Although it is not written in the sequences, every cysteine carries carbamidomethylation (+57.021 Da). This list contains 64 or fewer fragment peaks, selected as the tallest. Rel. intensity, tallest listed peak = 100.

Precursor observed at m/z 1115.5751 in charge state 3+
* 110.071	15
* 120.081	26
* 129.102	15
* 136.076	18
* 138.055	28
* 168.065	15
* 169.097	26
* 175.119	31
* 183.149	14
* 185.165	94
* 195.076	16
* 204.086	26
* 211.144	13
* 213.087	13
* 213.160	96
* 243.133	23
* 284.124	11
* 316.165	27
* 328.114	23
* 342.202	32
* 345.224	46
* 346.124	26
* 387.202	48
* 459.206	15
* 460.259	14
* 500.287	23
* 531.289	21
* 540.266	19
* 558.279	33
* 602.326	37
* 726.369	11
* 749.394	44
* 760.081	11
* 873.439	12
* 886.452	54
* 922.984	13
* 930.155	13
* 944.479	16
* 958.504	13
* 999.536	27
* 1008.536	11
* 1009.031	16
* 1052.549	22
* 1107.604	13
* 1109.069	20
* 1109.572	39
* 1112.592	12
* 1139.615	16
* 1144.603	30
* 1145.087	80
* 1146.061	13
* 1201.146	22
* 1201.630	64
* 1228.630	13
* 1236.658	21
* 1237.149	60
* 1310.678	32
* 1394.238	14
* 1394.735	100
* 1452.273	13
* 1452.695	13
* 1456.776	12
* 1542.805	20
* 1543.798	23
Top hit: VLETDPAFAIANSTASTLSSQQLLHFAADVAR 0.99
Chemical formula: C147H234N40O49 | Calculated monoisotopic mass: 3343.7048 Da | Mass error: -0.4 ppm | Intensity explained: 62% | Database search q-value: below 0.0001 | Protein: Angiopoietin-1 receptor (Tek, Q02858) | Position in protein: 917-948 | Taxon: Mus musculus | Precursor neutral mass: 3343.703 Da
Assigned peaks:
175.119,y1
345.224,y3
460.259,y4
531.289,y5
602.326,y6
749.394,y7
886.452,y8
999.536,y9
1542.805,y14
1008.536,y19++
1109.069,y21++
1144.603,y22++
1201.146,y23++
1236.658,y24++
1394.238,y27++
213.160,b2
342.202,b3
558.279,b5
726.369,b7
873.439,b8
944.479,b9
540.266,b5-H2O
185.165,a2
1109.572,p-H2O+++
169.097,int(PA)
213.087,int(DP)
243.133,int(LE)
284.124,int(DPA)
316.165,int(PAF)
328.114,int(ETD-H2O)
346.124,int(ETD)
387.202,int(PAFA)
459.206,int(LETD)
500.287,int(PAFAI)
110.071,Imm-H
120.081,Imm-F
1009.031,y19++ iso1
1543.798,y14 iso1

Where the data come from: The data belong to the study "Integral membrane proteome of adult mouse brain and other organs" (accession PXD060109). This one is from Mus musculus. Experimental condition: genotype: wild type; material: lung; extract: integral membrane fraction (carbonate-extracted); time: adult. The digestion used trypsin.